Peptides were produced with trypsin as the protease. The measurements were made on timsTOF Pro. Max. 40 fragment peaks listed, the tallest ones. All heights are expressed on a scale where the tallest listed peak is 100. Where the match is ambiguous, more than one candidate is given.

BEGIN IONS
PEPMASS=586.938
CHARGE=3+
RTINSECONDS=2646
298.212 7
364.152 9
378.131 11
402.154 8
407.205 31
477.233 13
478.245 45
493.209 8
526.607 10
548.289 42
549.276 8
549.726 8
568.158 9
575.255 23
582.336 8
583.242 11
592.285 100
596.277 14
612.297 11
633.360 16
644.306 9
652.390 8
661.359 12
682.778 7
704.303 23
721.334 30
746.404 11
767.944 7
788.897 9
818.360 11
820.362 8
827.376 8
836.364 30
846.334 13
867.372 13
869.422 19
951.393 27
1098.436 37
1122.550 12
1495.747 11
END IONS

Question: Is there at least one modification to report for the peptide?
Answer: Negative.

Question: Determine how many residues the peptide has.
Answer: 15 residues.

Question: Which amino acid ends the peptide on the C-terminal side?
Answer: Arginine, written R.

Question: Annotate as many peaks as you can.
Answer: 407.205 [y3 +MTR]; 478.245 [y4 +A]; 592.285 [y5 +N]; 721.334 [y6 +E]; 836.364 [y7 +D]; 951.393 [y8 +D]; 1098.436 [y9 +F]; 549.726 [y9(2+)]; 661.359 [b6]; 575.255 [y5-NH3]; 704.303 [y6-NH3]; 818.360 [y7-H2O]; 633.360 [a6]; 364.152 [AEY internal]; 378.131 [FDD internal]; 477.233 [LAEY internal]

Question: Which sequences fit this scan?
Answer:
#1 ALAEYLFDDENAMTR | secure

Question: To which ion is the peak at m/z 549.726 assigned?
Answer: Ion: y9(2+). m/z: 549.726. Corresponds to the last 9 residues (FDDENAMTR), charge 2+.

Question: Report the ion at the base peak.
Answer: m/z 592.285 is identified as y5, representing the last 5 residues (NAMTR), charge 1+.

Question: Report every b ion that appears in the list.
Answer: b6.

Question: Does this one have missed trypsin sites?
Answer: There are none.